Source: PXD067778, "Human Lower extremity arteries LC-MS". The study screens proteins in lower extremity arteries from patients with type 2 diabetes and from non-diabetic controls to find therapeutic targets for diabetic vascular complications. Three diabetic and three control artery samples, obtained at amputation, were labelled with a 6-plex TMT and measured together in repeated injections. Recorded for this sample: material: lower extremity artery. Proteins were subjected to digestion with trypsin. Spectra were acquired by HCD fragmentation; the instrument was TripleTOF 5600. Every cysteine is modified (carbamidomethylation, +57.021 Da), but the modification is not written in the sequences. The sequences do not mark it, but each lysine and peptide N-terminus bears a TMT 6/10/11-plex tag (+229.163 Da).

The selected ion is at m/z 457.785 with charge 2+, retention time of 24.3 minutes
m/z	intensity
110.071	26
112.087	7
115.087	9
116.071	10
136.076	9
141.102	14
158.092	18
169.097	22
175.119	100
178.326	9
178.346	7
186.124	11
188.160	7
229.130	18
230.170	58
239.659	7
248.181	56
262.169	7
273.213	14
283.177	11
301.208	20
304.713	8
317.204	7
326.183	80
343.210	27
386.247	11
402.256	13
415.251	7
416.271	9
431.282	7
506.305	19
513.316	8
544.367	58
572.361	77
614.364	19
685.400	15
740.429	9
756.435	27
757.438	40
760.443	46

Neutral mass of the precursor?
913.555 Da, the result of (m/z minus 1.00728) times 2.

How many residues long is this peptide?
It contains 7 residues.

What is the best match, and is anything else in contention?
1. ATGIPAR [highly likely, 95%]

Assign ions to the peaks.
mz,ion
175.119,y1
326.183,y3-NH3
572.361,b4
230.170,tag ion
544.367,a4
343.210,y3
169.097,int. PA
301.208,b1
614.364,y6
158.092,y1-NH3
229.130,y2-NH3
141.102,int. PA-CO
273.213,a1
402.256,b2
513.316,y5
112.087,immonium R-NH3
431.282,a3

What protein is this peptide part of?
Immunoglobulin kappa variable 3D-7 (IGKV3D-7, A0A0C4DH55), residues 79 to 85 (other genes whose proteins hold it: 4).

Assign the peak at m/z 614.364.
Ion y6 is the peak at m/z 614.364: the last 6 residues (TGIPAR), charge 1+.

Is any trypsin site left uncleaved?
It has none.